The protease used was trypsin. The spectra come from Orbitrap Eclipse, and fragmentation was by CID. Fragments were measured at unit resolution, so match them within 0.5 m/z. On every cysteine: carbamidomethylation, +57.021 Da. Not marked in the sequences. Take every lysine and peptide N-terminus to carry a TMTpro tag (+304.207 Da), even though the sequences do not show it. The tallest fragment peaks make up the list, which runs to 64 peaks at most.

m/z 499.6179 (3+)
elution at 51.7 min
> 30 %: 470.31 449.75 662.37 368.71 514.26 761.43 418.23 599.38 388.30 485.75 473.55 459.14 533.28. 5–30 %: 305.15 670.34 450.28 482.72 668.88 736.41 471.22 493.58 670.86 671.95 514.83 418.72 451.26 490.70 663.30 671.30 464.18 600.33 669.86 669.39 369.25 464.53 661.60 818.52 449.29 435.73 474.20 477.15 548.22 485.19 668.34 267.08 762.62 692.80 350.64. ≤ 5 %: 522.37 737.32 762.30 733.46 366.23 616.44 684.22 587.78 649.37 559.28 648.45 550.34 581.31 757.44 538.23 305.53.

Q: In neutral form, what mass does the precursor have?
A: Take the m/z, subtract 1.00728, multiply what remains by 3, and you get 1495.832 Da.

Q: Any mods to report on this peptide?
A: None to report.

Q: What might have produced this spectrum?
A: IDEVHEPVVR
How sure: 99%
Competing matches: n/a

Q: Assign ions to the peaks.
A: 470.31 (y4) | 449.75 (b5(2+)) | 662.37 (b3) | 368.71 (y6(2+)) | 514.26 (b6(2+)) | 761.43 (b4) | 599.38 (y5) | 533.28 (b2) | 482.72 (y8(2+)) | 736.41 (y6) | 471.22 (y4 iso1) | 493.58 (parent-18(3+)) | 418.72 (y7(2+)) | 663.30 (b3 iso1) | 600.33 (y5 iso1) | 737.32 (y6 iso1) | 762.30 (b4 iso1) | 733.46 (a4) | 581.31 (y5-18)

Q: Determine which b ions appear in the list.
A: b2, b3, b4, b5 and b6.

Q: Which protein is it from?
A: Elongation factor 4 (lepA, A0A291Q854), residues 414 to 423.

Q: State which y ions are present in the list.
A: y4, y5, y6, y7 and y8.